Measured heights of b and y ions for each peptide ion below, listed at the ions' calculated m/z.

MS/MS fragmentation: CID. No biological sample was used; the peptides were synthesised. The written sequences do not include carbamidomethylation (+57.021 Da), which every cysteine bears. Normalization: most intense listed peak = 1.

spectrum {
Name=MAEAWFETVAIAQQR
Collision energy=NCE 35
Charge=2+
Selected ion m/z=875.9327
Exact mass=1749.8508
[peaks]
303.18|0.050[y2] 332.13|0.030[b3] 403.16|0.030[b4] 431.24|0.270[y3] 502.27|1.000[y4]
589.24|0.080[b5] 615.36|0.470[y5] 674.85|0.010[y11++] 686.39|0.850[y6] 710.37|0.030[y12++]
736.31|0.120[b6] 774.89|0.020[y13++] 785.46|0.170[y7] 810.41|0.010[y14++] 865.35|0.050[b7]
886.51|0.190[y8] 966.40|0.070[b8] 1015.55|0.230[y9] 1065.47|0.300[b9] 1136.51|0.250[b10]
1162.62|0.350[y10] 1249.59|0.390[b11] 1320.63|0.190[b12] 1348.70|0.130[y11] 1419.74|0.030[y12]
1448.69|0.040[b13] 1576.75|0.020[b14]
}

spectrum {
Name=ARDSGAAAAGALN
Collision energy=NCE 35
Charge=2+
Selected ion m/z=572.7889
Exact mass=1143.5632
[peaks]
246.14|0.110[y2] 317.18|0.020[y3] 343.17|0.010[b3] 374.20|0.090[y4] 414.70|0.070[b10++]
430.20|0.010[b4] 445.24|0.180[y5] 450.22|0.460[b11++] 506.76|1.000[b12++] 516.28|0.150[y6]
537.27|0.020[y12++] 558.26|0.090[b6] 587.31|0.040[y7] 629.30|0.130[b7] 700.34|0.250[b8]
771.37|0.210[b9] 828.40|0.060[b10] 899.43|0.340[b11] 917.43|0.020[y11] 1012.52|0.190[b12]
}

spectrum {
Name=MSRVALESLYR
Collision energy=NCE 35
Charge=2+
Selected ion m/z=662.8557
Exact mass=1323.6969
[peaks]
219.08|0.025[b2] 338.18|0.075[y2] 375.18|0.225[b3] 437.73|0.150[b8++] 451.27|0.075[y3]
474.25|0.050[b4] 538.30|1.000[y4] 545.29|0.175[b5] 553.82|0.150[y9++] 597.34|0.075[y10++]
658.37|0.025[b6] 667.34|0.150[y5] 780.43|0.350[y6] 787.41|0.900[b7] 851.46|0.725[y7]
874.45|0.200[b8] 950.53|0.800[y8] 987.53|0.500[b9] 1150.59|0.625[b10]
}

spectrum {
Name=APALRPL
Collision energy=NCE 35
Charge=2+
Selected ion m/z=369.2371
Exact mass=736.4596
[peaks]
169.10|0.140[b2] 229.15|0.060[y2] 240.13|0.050[b3] 285.19|0.060[y5++] 303.69|0.020[b6++]
333.72|1.000[y6++] 353.22|0.040[b4] 385.26|0.080[y3] 498.34|0.110[y4] 509.32|0.050[b5]
569.38|0.430[y5] 666.43|0.030[y6]
}